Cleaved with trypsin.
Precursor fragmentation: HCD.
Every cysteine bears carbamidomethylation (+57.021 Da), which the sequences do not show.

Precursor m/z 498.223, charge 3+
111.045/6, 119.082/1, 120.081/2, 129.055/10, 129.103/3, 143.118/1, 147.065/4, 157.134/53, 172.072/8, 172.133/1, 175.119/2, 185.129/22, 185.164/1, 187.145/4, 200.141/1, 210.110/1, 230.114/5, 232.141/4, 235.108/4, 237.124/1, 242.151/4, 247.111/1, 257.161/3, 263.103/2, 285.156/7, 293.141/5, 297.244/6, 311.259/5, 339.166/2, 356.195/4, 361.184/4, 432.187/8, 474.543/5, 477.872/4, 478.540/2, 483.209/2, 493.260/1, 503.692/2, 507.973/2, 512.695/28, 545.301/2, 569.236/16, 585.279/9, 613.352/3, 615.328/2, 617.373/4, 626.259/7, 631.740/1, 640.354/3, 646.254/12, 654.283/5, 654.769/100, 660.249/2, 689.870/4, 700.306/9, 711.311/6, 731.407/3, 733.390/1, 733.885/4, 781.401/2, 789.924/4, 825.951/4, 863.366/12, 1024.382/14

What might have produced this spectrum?
ALGN(deam)ICYDSHEGR
Confidence: very high, 99%

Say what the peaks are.
175.119: y1
232.141: y2
361.184: y3
585.279: y5
293.141: y5^2
700.306: y6
863.366: y7
432.187: y7^2
626.259: y10^2
654.769: y11^2
711.311: y12^2
474.543: y12^3
185.129: b2
242.151: b3
503.692: y8-NH3^2
646.254: y11-NH3^2
339.166: b4-H2O
157.134: a2